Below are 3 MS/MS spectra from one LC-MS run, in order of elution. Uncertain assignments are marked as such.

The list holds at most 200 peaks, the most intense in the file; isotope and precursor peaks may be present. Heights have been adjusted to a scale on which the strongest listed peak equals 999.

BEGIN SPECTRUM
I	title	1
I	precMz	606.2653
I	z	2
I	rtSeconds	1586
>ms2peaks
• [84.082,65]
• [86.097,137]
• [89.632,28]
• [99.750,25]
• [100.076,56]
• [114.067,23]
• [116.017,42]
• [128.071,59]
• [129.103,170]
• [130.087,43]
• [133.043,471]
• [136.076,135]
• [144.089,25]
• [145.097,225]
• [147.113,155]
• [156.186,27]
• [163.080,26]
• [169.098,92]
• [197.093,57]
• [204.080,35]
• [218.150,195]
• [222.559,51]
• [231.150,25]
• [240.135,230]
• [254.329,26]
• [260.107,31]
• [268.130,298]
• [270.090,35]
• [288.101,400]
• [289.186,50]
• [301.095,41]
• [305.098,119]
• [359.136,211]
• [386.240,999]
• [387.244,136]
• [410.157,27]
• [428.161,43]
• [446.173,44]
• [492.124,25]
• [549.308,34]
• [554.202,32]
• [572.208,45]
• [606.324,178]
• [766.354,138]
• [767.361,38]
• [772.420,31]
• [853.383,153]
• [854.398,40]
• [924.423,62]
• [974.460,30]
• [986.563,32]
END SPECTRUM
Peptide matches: unidentified

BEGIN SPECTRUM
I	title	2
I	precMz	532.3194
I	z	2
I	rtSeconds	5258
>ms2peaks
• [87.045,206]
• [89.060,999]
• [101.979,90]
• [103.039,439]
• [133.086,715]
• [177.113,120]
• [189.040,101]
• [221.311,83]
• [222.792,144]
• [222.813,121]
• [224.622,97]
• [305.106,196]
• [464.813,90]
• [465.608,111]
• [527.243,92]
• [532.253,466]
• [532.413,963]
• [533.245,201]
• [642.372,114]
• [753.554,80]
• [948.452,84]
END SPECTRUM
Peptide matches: no peptide assigned

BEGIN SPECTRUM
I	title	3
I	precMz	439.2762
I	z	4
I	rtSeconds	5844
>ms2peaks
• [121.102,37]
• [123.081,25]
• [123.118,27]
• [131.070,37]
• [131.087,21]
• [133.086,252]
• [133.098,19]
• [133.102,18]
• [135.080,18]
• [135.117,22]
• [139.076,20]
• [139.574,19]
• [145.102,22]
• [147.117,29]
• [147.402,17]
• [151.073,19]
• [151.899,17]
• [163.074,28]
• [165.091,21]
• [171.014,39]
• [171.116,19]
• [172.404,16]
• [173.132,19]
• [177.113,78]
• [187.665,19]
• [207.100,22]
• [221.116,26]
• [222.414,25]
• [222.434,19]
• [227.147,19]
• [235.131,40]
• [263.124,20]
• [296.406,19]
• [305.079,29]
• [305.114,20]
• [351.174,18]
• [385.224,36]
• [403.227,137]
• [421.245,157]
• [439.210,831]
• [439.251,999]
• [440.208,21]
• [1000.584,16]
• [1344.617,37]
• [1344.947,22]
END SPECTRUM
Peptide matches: not identified

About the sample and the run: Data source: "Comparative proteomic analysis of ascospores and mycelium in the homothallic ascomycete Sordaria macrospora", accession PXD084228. Species sampled: Sordaria macrospora. Mycelium (liquid SWG, 4 days) or ascospores (solid SWG, 9-12 days) ground in liquid nitrogen, lysed; 12% SDS-PAGE lanes cut into 6 slices, in-gel digestion, C18 STAGE tips; nanoLC C18 on Q Exactive HF, data-dependent top-10 HCD. The sample: genotype: wild type; medium: SWG medium. Proteolytic enzyme: trypsin. Acquisition details: instrument Q Exactive HF, fragmentation HCD.